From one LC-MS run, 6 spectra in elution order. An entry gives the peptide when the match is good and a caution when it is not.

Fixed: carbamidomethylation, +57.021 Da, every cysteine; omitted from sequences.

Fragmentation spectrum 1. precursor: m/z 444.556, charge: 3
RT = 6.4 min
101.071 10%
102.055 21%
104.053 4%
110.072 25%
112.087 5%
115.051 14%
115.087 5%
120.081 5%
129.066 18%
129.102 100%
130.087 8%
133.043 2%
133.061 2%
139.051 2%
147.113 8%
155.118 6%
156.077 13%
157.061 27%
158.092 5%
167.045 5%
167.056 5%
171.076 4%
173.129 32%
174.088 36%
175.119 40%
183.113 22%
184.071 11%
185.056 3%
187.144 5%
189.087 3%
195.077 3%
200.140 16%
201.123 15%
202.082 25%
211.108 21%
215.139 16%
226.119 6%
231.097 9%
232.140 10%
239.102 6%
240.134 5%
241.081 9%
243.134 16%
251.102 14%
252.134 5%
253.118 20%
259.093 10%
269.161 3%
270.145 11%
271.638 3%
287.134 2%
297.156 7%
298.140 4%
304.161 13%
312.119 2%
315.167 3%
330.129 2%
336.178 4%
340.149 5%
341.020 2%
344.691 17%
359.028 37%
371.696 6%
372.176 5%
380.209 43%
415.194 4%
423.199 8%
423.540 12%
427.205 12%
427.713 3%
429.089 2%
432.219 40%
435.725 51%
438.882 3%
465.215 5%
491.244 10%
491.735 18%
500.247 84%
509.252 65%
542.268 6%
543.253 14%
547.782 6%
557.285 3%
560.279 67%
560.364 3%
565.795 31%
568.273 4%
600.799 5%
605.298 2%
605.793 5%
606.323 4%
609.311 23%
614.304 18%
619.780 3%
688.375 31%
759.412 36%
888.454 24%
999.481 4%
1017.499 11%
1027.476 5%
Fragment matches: {"y1 +R": 175.119, "y2 +E": 304.161, "y3 +Q": 432.219, "y4 +Q": 560.279, "y5 +K": 688.375, "y5++": 344.691, "y6 +A": 759.412, "y6++": 380.209, "y7 +E": 888.454, "y8 +E": 1017.499, "y8++": 509.252, "y9++ +L": 565.795, "y10++ +S": 609.311, "b2 +NS": 202.082, "b3 +L": 315.167, "y1-NH3": 158.092, "y2-NH3": 287.134, "y3-NH3": 415.194, "y4-H2O": 542.268, "y4-NH3": 543.253, "y4-H2O++": 271.638, "y5-NH3++": 336.178, "y6-NH3++": 371.696, "y7-H2O++": 435.725, "y8-H2O": 999.481, "y8-H2O++": 500.247, "y9-NH3++": 557.285, "y10-NH3++": 600.799, "b2-H2O": 184.071, "b2-NH3": 185.056, "b3-H2O": 297.156, "b3-NH3": 298.140, "a2": 174.088, "p-NH3+++": 438.882, "internal SL-CO": 173.129, "internal SL-H2O": 183.113, "internal AK": 200.140, "internal SL": 201.123, "internal LE-CO": 215.139, "internal EE-CO": 231.097, "internal EE-H2O": 241.081, "internal LE": 243.134, "internal EE": 259.093, "internal EEA-H2O": 312.119, "internal EEA": 330.129, "internal LEE": 372.176, "immonium Q": 101.071, "immonium E": 102.055, "immonium R-NH3": 112.087}
First choice: NSLEEAKQQER
Posterior probability: 99%
Formula: C53H90N18O22
Calculated monoisotopic mass: 1330.6477 Da
Protein: Polyamine-modulated factor 1-binding protein 1 (PMFBP1, Q8TBY8)
Taxon: Homo sapiens
Order not shown by the fragments: none

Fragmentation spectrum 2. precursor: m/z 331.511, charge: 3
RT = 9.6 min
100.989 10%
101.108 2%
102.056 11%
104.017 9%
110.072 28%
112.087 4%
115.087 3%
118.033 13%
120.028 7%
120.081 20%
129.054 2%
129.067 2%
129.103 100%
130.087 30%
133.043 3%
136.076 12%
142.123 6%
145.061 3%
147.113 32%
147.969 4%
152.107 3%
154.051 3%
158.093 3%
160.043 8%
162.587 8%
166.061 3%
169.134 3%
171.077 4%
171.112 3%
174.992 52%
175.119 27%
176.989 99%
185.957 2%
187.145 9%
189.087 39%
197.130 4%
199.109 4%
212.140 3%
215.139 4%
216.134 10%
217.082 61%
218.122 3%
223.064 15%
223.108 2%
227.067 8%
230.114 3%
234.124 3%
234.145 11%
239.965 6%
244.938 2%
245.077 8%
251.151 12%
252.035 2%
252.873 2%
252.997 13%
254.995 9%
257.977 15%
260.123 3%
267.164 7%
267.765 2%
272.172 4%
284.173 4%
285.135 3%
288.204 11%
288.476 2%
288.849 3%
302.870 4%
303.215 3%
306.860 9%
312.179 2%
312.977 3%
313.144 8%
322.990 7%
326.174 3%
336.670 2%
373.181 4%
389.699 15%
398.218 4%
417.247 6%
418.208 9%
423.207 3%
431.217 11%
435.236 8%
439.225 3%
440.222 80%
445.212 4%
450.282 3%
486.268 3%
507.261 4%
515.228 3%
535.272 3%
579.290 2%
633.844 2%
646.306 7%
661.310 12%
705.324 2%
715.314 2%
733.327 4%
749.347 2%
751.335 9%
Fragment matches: {"y1 +K": 147.113, "y2 +S": 234.145, "y4 +LC": 507.261, "y6++ +DR": 389.699, "y7++ +T": 440.222, "b2 +LT": 215.139, "b4 +DR": 486.268, "y1-H2O": 129.103, "y1-NH3": 130.087, "y2-H2O": 216.134, "y7-H2O++": 431.217, "b2-H2O": 197.130, "a2": 187.145, "internal TDR": 373.181, "immonium K": 101.108, "immonium R-NH3": 112.087, "immonium C(cam)": 133.043}
First choice: LTDRLCSK
Posterior probability: 98%
Formula: C40H73N13O14S
Calculated monoisotopic mass: 991.5121 Da
Protein: Coiled-coil domain-containing protein 146 (CCDC146, Q8IYE0)
Taxon: Homo sapiens
Order not shown by the fragments: D3-R4, L5-C6

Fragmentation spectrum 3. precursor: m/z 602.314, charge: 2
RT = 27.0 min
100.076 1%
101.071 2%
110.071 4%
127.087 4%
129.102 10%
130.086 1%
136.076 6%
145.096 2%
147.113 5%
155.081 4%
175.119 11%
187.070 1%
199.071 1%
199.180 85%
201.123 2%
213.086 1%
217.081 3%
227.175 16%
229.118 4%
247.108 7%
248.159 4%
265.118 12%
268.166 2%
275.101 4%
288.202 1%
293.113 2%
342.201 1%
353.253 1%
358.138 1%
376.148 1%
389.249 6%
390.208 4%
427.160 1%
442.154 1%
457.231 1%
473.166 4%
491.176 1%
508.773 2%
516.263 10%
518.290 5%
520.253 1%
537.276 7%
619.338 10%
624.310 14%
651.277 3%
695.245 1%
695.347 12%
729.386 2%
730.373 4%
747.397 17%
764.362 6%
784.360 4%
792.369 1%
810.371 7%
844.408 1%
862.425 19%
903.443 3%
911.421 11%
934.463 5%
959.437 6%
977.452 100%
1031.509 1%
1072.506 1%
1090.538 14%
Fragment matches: {"y1 +R": 175.119, "y2 +I": 288.202, "y3 +T": 389.249, "y4 +E": 518.290, "y5 +T": 619.338, "y6 +Q": 747.397, "y7 +D": 862.425, "y8 +D": 977.452, "y9 +I": 1090.538, "b2 +II": 227.175, "b3 +D": 342.201, "b4 +D": 457.231, "y6-H2O": 729.386, "y6-NH3": 730.373, "y7-H2O": 844.408, "y8-H2O": 959.437, "a2": 199.180, "internal ID-CO": 201.123, "internal ID": 229.118, "immonium Q": 101.071}
First choice: IIDDQTETIR
Posterior probability: 99%
Formula: C50H86N14O20
Calculated monoisotopic mass: 1202.6143 Da
Protein: Leucine-rich repeat and coiled-coil domain-containing protein 1 (LRRCC1, Q9C099)
Taxon: Homo sapiens
Order not shown by the fragments: none

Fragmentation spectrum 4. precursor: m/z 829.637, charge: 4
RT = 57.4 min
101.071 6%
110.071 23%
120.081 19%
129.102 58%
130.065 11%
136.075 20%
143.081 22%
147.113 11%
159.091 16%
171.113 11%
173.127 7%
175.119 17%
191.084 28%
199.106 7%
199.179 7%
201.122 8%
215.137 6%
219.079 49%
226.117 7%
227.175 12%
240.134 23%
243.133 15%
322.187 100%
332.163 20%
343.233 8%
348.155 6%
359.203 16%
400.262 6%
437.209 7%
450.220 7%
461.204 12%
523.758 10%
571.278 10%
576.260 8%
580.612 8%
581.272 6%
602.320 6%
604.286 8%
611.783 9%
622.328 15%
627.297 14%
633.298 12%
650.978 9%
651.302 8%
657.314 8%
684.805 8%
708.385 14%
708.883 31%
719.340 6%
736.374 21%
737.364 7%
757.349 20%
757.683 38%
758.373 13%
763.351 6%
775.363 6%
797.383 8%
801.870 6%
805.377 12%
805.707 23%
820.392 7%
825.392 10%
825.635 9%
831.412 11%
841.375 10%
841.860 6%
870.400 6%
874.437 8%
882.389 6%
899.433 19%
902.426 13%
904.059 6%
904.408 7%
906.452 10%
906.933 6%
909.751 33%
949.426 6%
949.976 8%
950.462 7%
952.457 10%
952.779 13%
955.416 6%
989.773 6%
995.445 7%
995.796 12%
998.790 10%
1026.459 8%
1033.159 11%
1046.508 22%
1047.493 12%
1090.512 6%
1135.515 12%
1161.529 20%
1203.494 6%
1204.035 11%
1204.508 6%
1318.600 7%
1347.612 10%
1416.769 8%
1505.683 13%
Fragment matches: {"y1 +R": 175.119, "y2 +F": 322.187, "y3 +D": 437.209, "y5 +GK": 622.328, "y6 +N": 736.374, "y7 +Y": 899.433, "y7++": 450.220, "y8 +F": 1046.508, "y8++": 523.758, "y9 +D": 1161.529, "y9++": 581.272, "y10 +W": 1347.612, "y12 +SA": 1505.683, "y20+++": 805.377, "y23+++ +PTD": 909.751, "y24+++ +K": 952.457, "y25+++ +E": 995.445, "y26+++ +L": 1033.159, "b2 +SM": 219.079, "b3 +L": 332.163, "b4 +E": 461.204, "b8": 902.426, "b14++": 801.870, "b15++ +H": 870.400, "b15+++": 580.612, "b16+++ +A": 604.286, "b17+++ +S": 633.298, "b20++ +AWD": 1135.515, "b20+++": 757.349, "b26+++": 998.790, "y6-NH3": 719.340, "a2": 191.084, "a8": 874.437, "p-NH3++++": 825.392, "internal PT-CO": 171.113, "internal PT": 199.106, "internal LE-CO": 215.137, "internal LE": 243.133, "immonium H": 110.071, "immonium F": 120.081, "immonium Y": 136.075, "immonium W": 159.091, "b20+++ M+1": 757.683, "y20+++ M+1": 805.707}
First choice: SMLEKPTDGREVVCHASAWDFYNGKDFR
Posterior probability: 99%
Formula: C145H215N41O45S2
Calculated monoisotopic mass: 3314.5237 Da
Protein: Angiotensin-converting enzyme (ACE, P12821)
Taxon: Homo sapiens
Order not shown by the fragments: S1-M2, P6-D8, G9-C14, G24-K25

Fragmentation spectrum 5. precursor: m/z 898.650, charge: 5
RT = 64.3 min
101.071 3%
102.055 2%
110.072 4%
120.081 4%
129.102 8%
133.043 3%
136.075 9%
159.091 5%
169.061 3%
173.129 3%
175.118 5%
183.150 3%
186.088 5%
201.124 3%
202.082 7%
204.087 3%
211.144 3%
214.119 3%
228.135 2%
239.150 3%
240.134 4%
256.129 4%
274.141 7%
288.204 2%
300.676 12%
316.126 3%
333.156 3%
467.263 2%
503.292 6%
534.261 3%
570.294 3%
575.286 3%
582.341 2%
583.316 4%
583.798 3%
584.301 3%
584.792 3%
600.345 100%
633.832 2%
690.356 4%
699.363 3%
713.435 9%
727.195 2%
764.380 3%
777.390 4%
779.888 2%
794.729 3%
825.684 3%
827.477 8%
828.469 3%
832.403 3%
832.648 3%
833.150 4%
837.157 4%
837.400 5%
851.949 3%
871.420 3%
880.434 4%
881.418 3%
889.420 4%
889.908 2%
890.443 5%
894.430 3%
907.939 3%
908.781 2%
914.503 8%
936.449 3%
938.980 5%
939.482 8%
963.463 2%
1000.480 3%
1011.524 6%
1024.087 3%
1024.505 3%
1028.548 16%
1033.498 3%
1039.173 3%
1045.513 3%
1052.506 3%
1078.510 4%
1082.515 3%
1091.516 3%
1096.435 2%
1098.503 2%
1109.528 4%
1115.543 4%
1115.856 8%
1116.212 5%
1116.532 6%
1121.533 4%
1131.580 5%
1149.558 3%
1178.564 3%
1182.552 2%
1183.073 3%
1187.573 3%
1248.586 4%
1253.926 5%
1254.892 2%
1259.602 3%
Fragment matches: {"y1 +R": 175.118, "y2 +L": 288.204, "y4 +TN": 503.292, "y5 +P": 600.345, "y5++": 300.676, "y6 +I": 713.435, "y7 +N": 827.477, "y8 +S": 914.503, "y9 +N": 1028.548, "b12++": 699.363, "b28+++": 1121.533, "b32+++": 1259.602, "y5-H2O": 582.341, "y5-NH3": 583.316, "y9-NH3": 1011.524, "b2-H2O": 239.150, "b2-NH3": 240.134, "b2-H2O++": 120.081, "b4-NH3": 467.263, "b9-NH3++": 534.261, "b10-NH3++": 583.798, "b12-H2O++": 690.356, "b19-NH3++": 1109.528, "a1": 101.071, "internal TV-CO": 173.129, "internal IP-CO": 183.150, "internal TV": 201.124, "internal NS": 202.082, "internal IP": 211.144, "internal NV": 214.119, "internal QV": 228.135, "internal NSN": 316.126, "immonium E": 102.055, "immonium H": 110.072, "immonium Y": 136.075, "b10-NH3++ M+1": 584.301}
First choice: QKQVKDNENVVN(+0.98)EYSSELEKHQLYIDETVNSNIPTNLR
Posterior probability: 20%
Next best: QKQVKDNENVVNEYSSELEKHQLYIDETVNSNIPTNLR picked at isotope +1 (20%); QKQVKDNEN(+0.98)VVNEYSSELEKHQLYIDETVNSNIPTNLR (15%); QKQVKDN(+0.98)ENVVNEYSSELEKHQLYIDETVNSNIPTNLR (15%)

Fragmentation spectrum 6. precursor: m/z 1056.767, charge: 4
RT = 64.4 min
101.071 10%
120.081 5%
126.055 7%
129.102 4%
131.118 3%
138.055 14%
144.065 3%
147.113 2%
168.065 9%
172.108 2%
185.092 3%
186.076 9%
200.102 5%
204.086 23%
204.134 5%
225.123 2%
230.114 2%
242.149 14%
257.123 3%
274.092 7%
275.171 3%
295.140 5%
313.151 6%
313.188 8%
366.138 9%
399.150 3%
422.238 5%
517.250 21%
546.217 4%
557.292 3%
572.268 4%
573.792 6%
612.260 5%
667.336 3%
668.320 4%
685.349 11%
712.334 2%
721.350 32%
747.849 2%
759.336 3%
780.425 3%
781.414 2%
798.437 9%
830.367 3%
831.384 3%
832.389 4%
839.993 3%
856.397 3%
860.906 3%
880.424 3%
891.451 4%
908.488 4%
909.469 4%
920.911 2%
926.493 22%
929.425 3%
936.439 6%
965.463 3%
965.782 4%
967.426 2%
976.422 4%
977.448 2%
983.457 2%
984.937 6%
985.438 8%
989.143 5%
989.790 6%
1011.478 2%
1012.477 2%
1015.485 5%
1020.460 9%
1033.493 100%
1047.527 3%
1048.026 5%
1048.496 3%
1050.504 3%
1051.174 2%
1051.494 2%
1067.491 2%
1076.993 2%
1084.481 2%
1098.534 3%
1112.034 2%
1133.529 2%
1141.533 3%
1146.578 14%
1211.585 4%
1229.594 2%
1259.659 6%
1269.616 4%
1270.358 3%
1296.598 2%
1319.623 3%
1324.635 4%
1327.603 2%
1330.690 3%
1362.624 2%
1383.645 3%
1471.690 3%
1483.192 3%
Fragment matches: {"y1 +K": 147.113, "y2 +G": 204.134, "y3 +A": 275.171, "y4 +F": 422.238, "y7 +PSD": 721.350, "y9 +SQ": 936.439, "y10 +P": 1033.493, "y10++": 517.250, "y11 +L": 1146.578, "y11++": 573.792, "y12 +L": 1259.659, "y13 +A": 1330.690, "b2 +LQ": 242.149, "b3 +A": 313.188, "b6 +SGD": 572.268, "b7 +L": 685.349, "b8 +L": 798.437, "b9 +Q": 926.493, "b13": 1324.635, "b14 +F": 1471.690, "b17++ +PGR": 891.451, "b23++": 1211.585, "b25++ +DT": 1319.623, "b26++ +Q": 1383.645, "b28++ +QA": 1483.192, "y1-H2O": 129.102, "y8-NH3": 832.389, "y10-H2O": 1015.485, "b2-NH3": 225.123, "b7-H2O": 667.336, "b7-NH3": 668.320, "b8-H2O": 780.425, "b8-NH3": 781.414, "b9-H2O": 908.488, "b9-NH3": 909.469, "internal QA-CO": 172.108, "internal PS": 185.092, "internal QA": 200.102, "internal TQ": 230.114, "internal QQ": 257.123, "internal PQS-H2O": 295.140, "internal PQS": 313.151, "internal PDGE": 399.150, "internal PDGEF": 546.217, "internal PSQPSD": 612.260, "immonium Q": 101.071, "immonium F": 120.081}
First choice: LQASGDLLQPDGEFPGRPQSQAEDTQQALLPSQPSDFAGK
Posterior probability: 99%
Formula: C182H283N51O65
Calculated monoisotopic mass: 4223.0407 Da
Protein: Spermatogenesis-associated protein 31E1 (SPATA31E1, Q6ZUB1)
Taxon: Homo sapiens
Order not shown by the fragments: L1-Q2, S4-D6, P10-E13, P15-R17, P18-E23, D24-T25, S32-Q33, P34-D36

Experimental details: The sample was prepared from Homo sapiens. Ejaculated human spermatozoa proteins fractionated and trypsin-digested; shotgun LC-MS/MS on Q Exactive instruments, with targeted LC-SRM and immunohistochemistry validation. Recorded for this sample: material: ejaculated spermatozoa. Proteolysis: trypsin. Fragmentation method: HCD.